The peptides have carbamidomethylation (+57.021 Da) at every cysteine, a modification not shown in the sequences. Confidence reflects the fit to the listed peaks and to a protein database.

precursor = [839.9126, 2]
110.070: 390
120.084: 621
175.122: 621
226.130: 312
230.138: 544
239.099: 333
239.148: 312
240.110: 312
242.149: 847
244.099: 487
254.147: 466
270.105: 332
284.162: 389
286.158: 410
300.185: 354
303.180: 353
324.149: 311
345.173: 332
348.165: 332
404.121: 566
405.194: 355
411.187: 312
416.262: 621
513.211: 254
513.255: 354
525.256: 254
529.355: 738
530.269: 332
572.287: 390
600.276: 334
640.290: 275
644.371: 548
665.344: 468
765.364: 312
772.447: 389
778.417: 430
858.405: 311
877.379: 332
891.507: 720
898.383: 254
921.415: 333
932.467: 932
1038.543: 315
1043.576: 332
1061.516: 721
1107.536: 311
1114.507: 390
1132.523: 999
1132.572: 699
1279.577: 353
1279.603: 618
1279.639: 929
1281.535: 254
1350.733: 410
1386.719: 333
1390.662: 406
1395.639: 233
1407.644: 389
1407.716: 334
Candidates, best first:
#1 ASLQFAECQDIIQR (prob. 99%)
Modifications: only the fixed ones
Molecular formula: C71H115N21O24S
Calculated monoisotopic mass: 1677.8145 Da
Precursor error: -2.3 ppm
Intensity explained: 32%
Bond coverage: 10 of 13
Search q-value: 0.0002
From protein: 4932413O14Rik protein (Ccdc158, B2RQL1)
Position in protein: 815-828
Precursor neutral mass: 1677.811 Da
Residues whose order the peaks leave open: A1-L3, C8-Q9
Peak assignments: {"175.122": "y1", "303.180": "y2", "416.262": "y3", "529.355": "y4", "644.371": "y5", "932.467": "y7", "1061.516": "y8", "1132.523": "y9", "1279.603": "y10", "1407.644": "y11", "1390.662": "y11-NH3", "254.147": "b3-H2O", "530.269": "b5-NH3", "404.121": "internal CQD"}

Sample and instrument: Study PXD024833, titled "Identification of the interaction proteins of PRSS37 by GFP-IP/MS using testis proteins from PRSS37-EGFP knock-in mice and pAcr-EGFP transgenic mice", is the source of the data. The sample derives from Mus musculus. Experimental condition: material: testis; genotype: PRSS37-EGFP knock-in heterozygous; extract: anti-GFP immunoprecipitation. The proteins were cleaved with trypsin. What were the spectra measured on? TripleTOF 5600.